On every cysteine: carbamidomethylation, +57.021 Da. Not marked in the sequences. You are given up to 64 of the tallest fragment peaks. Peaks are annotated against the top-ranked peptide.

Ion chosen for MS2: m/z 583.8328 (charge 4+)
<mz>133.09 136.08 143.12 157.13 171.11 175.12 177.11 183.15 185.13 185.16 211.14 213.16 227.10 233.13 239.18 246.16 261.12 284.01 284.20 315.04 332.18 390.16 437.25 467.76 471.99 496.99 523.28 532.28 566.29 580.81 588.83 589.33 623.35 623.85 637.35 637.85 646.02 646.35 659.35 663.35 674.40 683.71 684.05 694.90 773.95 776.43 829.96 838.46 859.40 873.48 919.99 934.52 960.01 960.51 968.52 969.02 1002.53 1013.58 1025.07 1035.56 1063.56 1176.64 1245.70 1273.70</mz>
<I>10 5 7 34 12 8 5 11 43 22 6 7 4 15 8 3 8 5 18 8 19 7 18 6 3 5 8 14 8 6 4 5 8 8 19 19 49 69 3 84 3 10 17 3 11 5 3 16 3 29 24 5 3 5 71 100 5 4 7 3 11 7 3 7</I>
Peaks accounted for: y1 +R 175.12; y3 +YV 437.25; y4 +E 566.29; y5 +P 663.35; y5^2 332.18; y6 +L 776.43; y7 +P 873.48; y8 +E 1002.53; y12^2 773.95; y13^2 +E 838.46; y14^2 +Y 919.99; y15^2 +P 968.52; y15^3 646.02; y16^2 +L 1025.07; y16^3 683.71; b2 +LA 185.13; b3 +V 284.20; y13-NH3^2 829.96; y15-NH3^2 960.01; a2 157.13; internal-AV-CO 143.12; internal-AV 171.11; internal-LP-CO 183.15; internal-VL-CO 185.16; internal-LP 211.14; internal-VL 213.16; internal-EP 227.10; internal-PY-CO 233.13; internal-PY 261.12; internal-PYE 390.16; internal-PYELR 659.35; immonium Y 136.08; y15^3 13C 646.35; y16^3 13C 684.05; y15-NH3^2 13C 960.51; y15^2 13C 969.02
Best candidate: LAVLPYELRFKEPLPEYVR (99%)
Precursor error: +1.3 ppm | Share of listed intensity explained: 80% | Backbone bonds with an ion: 13 of 18 | Neutral mass: 2331.302 Da

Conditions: The sample analysed here came from Homo sapiens. Digestion was done with trypsin. Acquired with HCD fragmentation.